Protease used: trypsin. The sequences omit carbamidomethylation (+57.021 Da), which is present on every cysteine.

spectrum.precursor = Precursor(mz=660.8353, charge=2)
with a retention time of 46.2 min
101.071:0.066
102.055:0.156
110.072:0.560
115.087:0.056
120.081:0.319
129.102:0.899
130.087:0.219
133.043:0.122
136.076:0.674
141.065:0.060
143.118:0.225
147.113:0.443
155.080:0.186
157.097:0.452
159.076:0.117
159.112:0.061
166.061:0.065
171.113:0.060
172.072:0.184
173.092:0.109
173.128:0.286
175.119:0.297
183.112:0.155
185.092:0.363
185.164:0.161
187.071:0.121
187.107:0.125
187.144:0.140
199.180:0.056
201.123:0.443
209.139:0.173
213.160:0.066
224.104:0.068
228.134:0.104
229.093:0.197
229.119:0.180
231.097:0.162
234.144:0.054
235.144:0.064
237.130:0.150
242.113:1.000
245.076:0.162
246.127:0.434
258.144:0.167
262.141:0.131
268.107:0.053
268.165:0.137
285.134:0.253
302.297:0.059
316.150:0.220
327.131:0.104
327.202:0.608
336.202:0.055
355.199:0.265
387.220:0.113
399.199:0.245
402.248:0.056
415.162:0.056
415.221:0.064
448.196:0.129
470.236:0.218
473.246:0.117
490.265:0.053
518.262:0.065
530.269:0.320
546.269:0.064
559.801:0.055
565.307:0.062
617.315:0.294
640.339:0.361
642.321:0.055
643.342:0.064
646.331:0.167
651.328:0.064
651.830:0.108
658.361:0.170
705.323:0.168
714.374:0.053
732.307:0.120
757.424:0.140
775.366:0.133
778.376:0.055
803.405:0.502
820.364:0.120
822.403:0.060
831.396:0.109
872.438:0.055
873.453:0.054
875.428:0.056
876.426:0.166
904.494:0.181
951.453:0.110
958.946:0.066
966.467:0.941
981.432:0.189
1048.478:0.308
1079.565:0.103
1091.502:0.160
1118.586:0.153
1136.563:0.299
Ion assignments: H immonium at 110.07, y1-H2O+ at 129.10, y1-NH3+ at 130.09, Y immonium at 136.08, y1+ at 147.11, a2+ at 157.10, b2+ at 185.09, b3-H2O+ at 224.10, b3+ at 242.11, y2+ at 262.14, PGI internal at 268.17, a4+ at 327.20, b4+ at 355.20, y3+ at 399.20, y4+ at 470.24, a5+ at 490.27, b5+ at 518.26, b10++ at 530.27, y5-H2O+ at 565.31, y11++ at 617.32, y6+ at 640.34, parent-H2O++ at 651.83, y7+ at 803.41, y8+ at 966.47, y9+ at 1079.57, y10+ at 1136.56
Likeliest peptide: SPGIYYGIAHDK
Conf.: 99%
Modified residues: none
Molecular formula: C61H89N15O18
Theoretical neutral mass: 1319.6510 Da
Explained intensity: 49%
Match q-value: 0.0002
Measured neutral mass: 1319.656 Da